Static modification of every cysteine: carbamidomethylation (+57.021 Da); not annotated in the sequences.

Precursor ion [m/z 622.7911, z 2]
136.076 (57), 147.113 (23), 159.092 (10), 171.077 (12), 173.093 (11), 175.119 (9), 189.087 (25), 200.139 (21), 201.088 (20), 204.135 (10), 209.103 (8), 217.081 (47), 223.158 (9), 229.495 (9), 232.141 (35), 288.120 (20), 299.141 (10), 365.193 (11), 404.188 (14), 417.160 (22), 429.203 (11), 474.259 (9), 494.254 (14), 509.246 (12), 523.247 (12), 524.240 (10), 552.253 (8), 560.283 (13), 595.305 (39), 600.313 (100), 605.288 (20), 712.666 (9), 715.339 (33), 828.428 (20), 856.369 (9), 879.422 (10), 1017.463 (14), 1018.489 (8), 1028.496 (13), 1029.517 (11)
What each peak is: internal EA-28 = 173.093; y1 = 175.119; a2 = 189.087; internal EA = 201.088; b2 = 217.081; y2 = 232.141; b3 = 288.120; y4 = 404.188; b4 = 417.160; y6 = 600.313; y7 = 715.339; y8 = 828.428; y10 = 1028.496
Peptide matches:
* SEAELDPVGN(+0.98)GR, firm, 99%
Modified residues: deamidation on N10
Molecular formula: C50H81N15O22
Calculated mass: 1243.5681 Da
Share of listed intensity explained: 49%
Bond coverage: 8 of 11
Order not shown by the fragments: S1-E2, P7-V8, G9-N10

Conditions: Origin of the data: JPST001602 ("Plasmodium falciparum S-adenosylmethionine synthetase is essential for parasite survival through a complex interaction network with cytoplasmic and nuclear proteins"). Digestion enzyme: trypsin. These are HCD spectra.